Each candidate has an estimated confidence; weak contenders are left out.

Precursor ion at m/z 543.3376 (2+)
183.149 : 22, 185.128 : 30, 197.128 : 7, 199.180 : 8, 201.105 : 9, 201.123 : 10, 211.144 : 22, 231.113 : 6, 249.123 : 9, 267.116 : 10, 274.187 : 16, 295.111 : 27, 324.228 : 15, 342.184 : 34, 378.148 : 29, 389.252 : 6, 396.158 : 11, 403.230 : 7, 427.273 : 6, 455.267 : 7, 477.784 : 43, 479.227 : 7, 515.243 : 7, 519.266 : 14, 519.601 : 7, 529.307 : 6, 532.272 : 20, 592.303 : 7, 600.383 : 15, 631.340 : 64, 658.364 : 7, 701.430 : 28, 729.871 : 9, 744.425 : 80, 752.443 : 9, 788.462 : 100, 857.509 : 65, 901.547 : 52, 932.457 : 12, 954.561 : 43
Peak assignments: 600.383 [y5], 701.430 [y6], 788.462 [y7], 901.547 [y8], 185.128 [b2]
Likeliest peptide: ALISTAQLLR (probable, 90%)
Modified residues: none
Chemical formula: C48H88N14O14
Precursor mass error: +0.2 ppm
Share of listed intensity explained: 25%
Bond coverage: 4 of 9
Protein's organism: Chaetomium thermophilum
Probably mixed in: MPLLVEEVR [z=2] - 274.187 [y2], 342.184 [b3], 403.230 [y3], 455.267 [b4], 532.272 [y4], 631.340 [y5], 744.425 [y6], 857.509 [y7], 954.561 [y8]

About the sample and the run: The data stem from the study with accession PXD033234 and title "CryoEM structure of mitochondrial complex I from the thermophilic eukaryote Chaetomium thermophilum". Source species: Thermochaetoides thermophila. Enzyme: trypsin. Instrument = Orbitrap Fusion Lumos; fragmentation = HCD.